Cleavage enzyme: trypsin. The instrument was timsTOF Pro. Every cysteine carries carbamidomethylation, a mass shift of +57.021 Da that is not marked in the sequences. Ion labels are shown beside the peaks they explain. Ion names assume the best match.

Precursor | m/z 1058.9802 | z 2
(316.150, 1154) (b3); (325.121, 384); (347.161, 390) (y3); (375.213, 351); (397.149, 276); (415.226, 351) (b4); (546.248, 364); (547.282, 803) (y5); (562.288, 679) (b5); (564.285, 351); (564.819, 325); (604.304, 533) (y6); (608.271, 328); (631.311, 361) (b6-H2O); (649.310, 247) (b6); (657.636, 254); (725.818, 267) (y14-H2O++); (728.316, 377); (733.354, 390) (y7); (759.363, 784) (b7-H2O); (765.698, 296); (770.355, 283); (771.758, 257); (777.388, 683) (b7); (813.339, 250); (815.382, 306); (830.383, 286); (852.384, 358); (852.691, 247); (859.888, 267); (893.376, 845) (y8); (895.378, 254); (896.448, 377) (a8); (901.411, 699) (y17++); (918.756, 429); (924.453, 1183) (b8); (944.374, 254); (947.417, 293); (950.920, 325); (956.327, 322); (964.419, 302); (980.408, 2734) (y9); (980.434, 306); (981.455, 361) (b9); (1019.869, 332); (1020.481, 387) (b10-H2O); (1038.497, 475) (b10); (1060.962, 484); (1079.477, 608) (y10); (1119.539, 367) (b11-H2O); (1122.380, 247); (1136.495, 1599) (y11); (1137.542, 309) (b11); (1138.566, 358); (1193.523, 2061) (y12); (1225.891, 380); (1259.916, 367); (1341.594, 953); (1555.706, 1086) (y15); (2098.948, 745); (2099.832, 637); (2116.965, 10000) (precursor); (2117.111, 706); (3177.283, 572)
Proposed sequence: SVEVFSQFGGVSCEGSLGDR - high
PTMs: only the fixed ones | Formula: C89H137N25O33S | Theoretical neutral mass: 2115.9531 Da | Error: -3.4 ppm | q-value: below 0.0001 | Neutral mass: 2115.946 Da